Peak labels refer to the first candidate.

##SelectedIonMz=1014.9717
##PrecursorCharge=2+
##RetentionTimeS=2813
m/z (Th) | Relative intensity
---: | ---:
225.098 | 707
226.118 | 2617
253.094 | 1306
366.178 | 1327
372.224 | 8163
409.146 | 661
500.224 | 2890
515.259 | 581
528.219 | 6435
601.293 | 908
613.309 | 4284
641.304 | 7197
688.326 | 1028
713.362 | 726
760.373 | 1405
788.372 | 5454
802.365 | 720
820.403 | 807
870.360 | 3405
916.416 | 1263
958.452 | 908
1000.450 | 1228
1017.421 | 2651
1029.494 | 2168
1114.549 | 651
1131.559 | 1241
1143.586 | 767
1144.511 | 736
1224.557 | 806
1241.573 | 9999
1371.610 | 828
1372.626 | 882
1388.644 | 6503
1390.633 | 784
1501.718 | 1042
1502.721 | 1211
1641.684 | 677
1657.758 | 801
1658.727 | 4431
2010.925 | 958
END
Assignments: 372.22 y3+; 601.29 y6+; 688.33 y7+; 802.37 y8+; 916.42 y9+; 1029.49 y10+; 1241.57 y12+; 1388.64 y13+; 1501.72 y14+; 528.22 b4+; 641.30 b5+; 788.37 b6+; 1000.45 b8+; 1224.56 y12-NH3+; 1371.61 y13-NH3+; 500.22 a4+; 613.31 a5+; 760.37 a6+; 225.10 internal DH-CO; 226.12 internal PQ; 253.09 internal DH; 366.18 internal DHI; 1502.72 y14+ iso1
Peptide: FQDHIFPDINNSGGDPQK [confident]
Formula: C89H129N25O30 | Matched intensity: 76% | Bonds covered: 9 of 17 | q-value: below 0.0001 | From protein: Presequence protease, mitochondrial (SMACR_03968, A0A8S9A362) | Taxon: Sordaria macrospora | Observed mass: 2027.929 Da | Stretches of unproven order: F1-H4, P7-D8, G13-D15, P16-K18

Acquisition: The sample derives from Sordaria macrospora. Digestion was done with trypsin.